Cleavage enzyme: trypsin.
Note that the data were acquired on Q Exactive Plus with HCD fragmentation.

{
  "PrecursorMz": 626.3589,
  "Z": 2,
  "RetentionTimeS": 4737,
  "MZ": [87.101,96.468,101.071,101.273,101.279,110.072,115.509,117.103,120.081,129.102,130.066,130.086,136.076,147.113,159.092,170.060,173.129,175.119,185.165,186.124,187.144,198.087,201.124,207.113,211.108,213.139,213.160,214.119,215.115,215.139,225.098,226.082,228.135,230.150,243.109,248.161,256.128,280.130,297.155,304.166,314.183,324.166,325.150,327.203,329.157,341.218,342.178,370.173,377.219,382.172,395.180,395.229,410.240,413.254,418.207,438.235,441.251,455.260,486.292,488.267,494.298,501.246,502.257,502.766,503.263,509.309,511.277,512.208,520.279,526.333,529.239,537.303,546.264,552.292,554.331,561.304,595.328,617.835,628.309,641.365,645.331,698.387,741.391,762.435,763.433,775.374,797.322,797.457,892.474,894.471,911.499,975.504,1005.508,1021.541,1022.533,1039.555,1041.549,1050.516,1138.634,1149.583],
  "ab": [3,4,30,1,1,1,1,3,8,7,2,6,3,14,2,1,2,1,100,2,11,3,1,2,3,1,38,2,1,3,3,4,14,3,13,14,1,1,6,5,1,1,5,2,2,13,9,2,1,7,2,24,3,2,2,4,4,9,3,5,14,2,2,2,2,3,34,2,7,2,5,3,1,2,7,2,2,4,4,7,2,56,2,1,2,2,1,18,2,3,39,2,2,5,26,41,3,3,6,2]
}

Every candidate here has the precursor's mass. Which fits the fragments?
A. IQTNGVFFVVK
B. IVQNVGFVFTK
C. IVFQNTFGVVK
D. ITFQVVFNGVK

Best fit: B
Series b and y, matched ions: 3 for A, 15 for B, 6 for C and 3 for D.

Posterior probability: 0.99
Peak identities: a2 185.165 | y6 698.387 | y9 1039.555 | y8 911.499 | b2 213.160 | y9-H2O++ 511.277 | Q immonium 101.071 | y9-NH3 1022.533 | y3 395.229 | y7 797.457 | int(VQ) 228.135 | y2 248.161 | y1 147.113 | y4 494.298 | int(QN) 243.109 | b3 341.218 | int(VQN) 342.178 | b4 455.260 | F immonium 120.081 | y1-H2O 129.102 | b5 554.331 | y5 641.365 | y9++ 520.279 | y10 1138.634 | y1-NH3 130.086 | int(VGF) 304.166 | y9-H2O 1021.541 | b4-NH3 438.235 | y8-NH3 894.471 | b5-NH3 537.303 | y2-H2O 230.150 | int(NV) 214.119 | int(NVGF) 418.207 | y10-NH3++ 561.304 | b7-NH3 741.391 | a5 526.333 | int(NV-CO) 186.124 | y3-H2O 377.219 | int(QN-CO) 215.115